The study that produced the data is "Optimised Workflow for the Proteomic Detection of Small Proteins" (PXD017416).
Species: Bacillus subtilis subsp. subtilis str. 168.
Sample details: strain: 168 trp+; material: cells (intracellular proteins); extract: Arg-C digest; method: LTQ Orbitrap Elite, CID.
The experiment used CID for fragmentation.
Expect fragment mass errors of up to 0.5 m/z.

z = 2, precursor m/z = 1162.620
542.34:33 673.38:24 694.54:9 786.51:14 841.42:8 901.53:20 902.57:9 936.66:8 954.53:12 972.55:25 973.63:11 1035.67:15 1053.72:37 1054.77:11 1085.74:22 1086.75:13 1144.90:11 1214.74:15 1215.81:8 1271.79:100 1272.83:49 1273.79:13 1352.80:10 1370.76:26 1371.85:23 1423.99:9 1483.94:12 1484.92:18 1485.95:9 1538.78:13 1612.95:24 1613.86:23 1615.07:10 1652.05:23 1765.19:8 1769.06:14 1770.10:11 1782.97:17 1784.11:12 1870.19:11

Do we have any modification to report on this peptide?
No, none to report.

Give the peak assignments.
542.34 -> y5 | 673.38 -> y6 | 786.51 -> y7 | 901.53 -> y8 | 972.55 -> y9 | 1085.74 -> y10 | 1214.74 -> y11 | 1271.79 -> y12 | 1370.76 -> y13 | 1483.94 -> y14 | 1612.95 -> y15 | 1769.06 -> y17 | 1870.19 -> y18 | 841.42 -> b10 | 954.53 -> b11 | 1053.72 -> b12 | 1352.80 -> b15 | 1538.78 -> b17 | 1652.05 -> b18 | 1782.97 -> b19 | 694.54 -> b9-H2O | 936.66 -> b11-H2O | 1035.67 -> b12-H2O | 902.57 -> y8 isotope | 973.63 -> y9 isotope | 1054.77 -> b12 isotope | 1086.75 -> y10 isotope | 1215.81 -> y11 isotope | 1272.83 -> y12 isotope | 1371.85 -> y13 isotope | 1613.86 -> y15 isotope | 1770.10 -> y17 isotope | 1784.11 -> b19 isotope

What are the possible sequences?
IGGGGLTGVELVGELADIMPNLAK
Posterior probability: 99%
Runners-up: nothing close

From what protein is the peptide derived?
NADH dehydrogenase-like protein YjlD (yjlD, P80861), residues 159 to 182.

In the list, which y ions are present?
y5, y6, y7, y8, y9, y10, y11, y12, y13, y14, y15, y17 and y18.

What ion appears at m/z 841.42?
You are looking at b10 at m/z 841.42, which corresponds to the first 10 residues (IGGGGLTGVE), charge 1+.